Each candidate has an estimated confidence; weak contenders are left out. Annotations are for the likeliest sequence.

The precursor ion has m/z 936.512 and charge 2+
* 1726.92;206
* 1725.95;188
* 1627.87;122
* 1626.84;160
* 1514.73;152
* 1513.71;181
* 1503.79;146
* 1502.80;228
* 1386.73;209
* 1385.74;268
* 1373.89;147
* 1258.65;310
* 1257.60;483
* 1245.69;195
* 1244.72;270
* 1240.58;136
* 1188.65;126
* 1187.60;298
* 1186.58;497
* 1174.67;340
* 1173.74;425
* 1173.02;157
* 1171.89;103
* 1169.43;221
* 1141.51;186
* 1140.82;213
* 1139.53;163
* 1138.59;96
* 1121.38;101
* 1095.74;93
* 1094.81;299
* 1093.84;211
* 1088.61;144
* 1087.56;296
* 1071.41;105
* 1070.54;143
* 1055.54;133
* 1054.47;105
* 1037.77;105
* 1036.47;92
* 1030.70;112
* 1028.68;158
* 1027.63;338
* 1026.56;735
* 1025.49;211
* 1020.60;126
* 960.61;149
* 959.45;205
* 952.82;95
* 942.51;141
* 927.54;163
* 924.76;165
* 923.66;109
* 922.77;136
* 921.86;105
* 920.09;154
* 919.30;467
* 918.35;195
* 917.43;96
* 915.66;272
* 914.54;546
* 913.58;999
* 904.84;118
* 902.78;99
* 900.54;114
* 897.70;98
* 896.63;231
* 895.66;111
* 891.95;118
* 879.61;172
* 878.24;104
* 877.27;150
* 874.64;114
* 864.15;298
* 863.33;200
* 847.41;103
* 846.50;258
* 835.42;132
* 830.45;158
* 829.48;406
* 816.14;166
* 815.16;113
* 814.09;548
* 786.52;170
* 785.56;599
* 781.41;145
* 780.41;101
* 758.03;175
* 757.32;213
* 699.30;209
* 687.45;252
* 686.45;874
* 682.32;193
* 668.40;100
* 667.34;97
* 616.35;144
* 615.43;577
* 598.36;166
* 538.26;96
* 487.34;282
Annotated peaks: 487.34 = y4, 615.43 = y5, 686.45 = y6, 785.56 = y7, 913.58 = y8, 1026.56 = y9, 1173.74 = y10, 1244.72 = y11, 1373.89 = y12, 1502.80 = y13, 879.61 = y16++, 699.30 = b7, 846.50 = b8, 959.45 = b9, 1087.56 = b10, 1186.58 = b11, 1257.60 = b12, 1385.74 = b13, 1513.71 = b14, 1626.84 = b15, 1725.95 = b16, 598.36 = y5-NH3, 668.40 = y6-H2O, 682.32 = b7-NH3, 942.51 = b9-NH3, 1070.54 = b10-NH3, 927.54 = prec-H2O++, 616.35 = y5 iso1, 786.52 = y7 iso1, 847.41 = b8 iso1, 914.54 = y8 iso1, 960.61 = b9 iso1, 1027.63 = y9 iso1, 1071.41 = b10-NH3 iso1, 1088.61 = b10 iso1, 1174.67 = y10 iso1, 1187.60 = b11 iso1, 1245.69 = y11 iso1, 1258.65 = b12 iso1, 1386.73 = b13 iso1, 1503.79 = y13 iso1, 1514.73 = b14 iso1, 1627.87 = b15 iso1, 1726.92 = b16 iso1
Candidate: NVGVEEAFLQVAQQLVK
Probability: 99%
Formula: C84H138N22O26
Calculated monoisotopic mass: 1871.0153 Da
Bonds covered: 14 of 16
Residues the ladder does not order: V2-V4

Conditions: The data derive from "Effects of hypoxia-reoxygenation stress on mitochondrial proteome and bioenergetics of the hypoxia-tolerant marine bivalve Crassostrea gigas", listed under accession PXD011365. In terms of species, the sample is from Magallana gigas. Cleaved with trypsin. Expect fragment mass errors of up to 0.5 m/z.